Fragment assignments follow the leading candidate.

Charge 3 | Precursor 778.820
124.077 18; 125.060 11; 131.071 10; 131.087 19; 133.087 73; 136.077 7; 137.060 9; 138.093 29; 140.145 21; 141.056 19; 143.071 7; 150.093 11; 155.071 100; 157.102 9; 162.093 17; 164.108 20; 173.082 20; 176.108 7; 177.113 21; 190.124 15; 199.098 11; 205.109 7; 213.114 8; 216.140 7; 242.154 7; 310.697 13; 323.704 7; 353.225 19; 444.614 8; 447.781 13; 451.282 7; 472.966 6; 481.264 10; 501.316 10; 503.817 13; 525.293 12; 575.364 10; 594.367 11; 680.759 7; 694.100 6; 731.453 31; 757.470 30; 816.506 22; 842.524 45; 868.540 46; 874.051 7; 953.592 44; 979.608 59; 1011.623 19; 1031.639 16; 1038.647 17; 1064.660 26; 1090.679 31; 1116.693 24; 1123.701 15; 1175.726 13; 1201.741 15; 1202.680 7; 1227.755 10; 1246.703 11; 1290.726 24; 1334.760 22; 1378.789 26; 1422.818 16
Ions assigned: no assignments
Call: unknown
Measured neutral mass: 2333.438 Da

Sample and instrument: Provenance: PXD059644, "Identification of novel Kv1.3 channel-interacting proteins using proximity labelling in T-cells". Material from Homo sapiens was analysed. Recorded for this sample: strain: Jurkat clone E6-1; material: cells; medium: RPMI-1640 with 10% FBS. The protease used was trypsin. Acquisition was done on Q Exactive. Fragment m/z values are singly charged equivalents where a charge could be assigned, and as recorded otherwise.